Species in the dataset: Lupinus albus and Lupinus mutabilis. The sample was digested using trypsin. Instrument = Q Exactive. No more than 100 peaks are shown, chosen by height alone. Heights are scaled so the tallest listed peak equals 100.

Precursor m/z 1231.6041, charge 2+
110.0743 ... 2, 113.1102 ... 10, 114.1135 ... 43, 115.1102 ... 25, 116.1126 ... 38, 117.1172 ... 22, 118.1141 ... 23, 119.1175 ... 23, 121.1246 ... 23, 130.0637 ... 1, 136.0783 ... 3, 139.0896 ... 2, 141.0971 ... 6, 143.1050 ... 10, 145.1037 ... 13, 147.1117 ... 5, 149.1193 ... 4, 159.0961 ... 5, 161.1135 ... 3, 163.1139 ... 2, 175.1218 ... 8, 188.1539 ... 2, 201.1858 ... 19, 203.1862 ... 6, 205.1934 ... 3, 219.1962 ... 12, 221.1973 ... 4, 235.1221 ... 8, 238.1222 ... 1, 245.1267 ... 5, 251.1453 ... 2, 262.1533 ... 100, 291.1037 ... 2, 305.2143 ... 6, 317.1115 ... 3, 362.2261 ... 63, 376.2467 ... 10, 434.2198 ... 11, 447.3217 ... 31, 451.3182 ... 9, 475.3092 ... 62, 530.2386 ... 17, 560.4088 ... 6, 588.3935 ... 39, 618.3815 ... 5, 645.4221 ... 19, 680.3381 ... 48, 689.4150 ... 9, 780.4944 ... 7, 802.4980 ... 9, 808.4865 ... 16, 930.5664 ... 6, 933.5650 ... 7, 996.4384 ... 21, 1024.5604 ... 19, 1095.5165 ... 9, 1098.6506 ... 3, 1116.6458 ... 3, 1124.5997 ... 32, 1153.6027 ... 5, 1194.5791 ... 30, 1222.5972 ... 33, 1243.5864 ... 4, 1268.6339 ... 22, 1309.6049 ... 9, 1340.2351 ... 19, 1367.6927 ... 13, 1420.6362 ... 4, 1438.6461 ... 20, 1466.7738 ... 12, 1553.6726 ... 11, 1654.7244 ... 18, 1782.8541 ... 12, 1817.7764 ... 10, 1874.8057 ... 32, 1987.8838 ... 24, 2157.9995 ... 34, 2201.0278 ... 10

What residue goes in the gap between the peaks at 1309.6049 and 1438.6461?
That is a gap of 129.0412, so it matches glutamate (E) (residue mass 129.0426).

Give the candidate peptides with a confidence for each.
(itraq8)-GILGYTDEDVVSNDFVGDSR, probability 99%

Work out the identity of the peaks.
ion	m/z
y2	262.1533
b2	475.3092
y6	680.3381
reporter	114.1135
b3	588.3935
reporter	116.1126
precursor-H2O^2+	1222.5972
y17	1874.8057
a2	447.3217
y11	1194.5791
reporter	115.1102
y18	1987.8838
reporter	119.1175
reporter	118.1141
reporter	117.1172
b9	1268.6339
y9	996.4384
y13	1438.6461
b7	1024.5604
b4	645.4221
y15	1654.7244
b5	808.4865
b10	1367.6927
b11	1466.7738
b14	1782.8541
y14	1553.6726
b18	2201.0278
y16	1817.7764
reporter	113.1102
y10	1095.5165
y12	1309.6049
y1	175.1218
a5	780.4944
cleaved tag	305.2143
a3	560.4088
b8	1153.6027
y2-NH3	245.1267
y13-H2O	1420.6362
imm Y	136.0783
int(SND)	317.1115

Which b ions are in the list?
b2, b3, b4, b5, b7, b8, b9, b10, b11, b14 and b18.

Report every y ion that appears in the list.
y1, y2, y6, y9, y10, y11, y12, y13, y14, y15, y16, y17 and y18.

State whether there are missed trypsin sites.
None.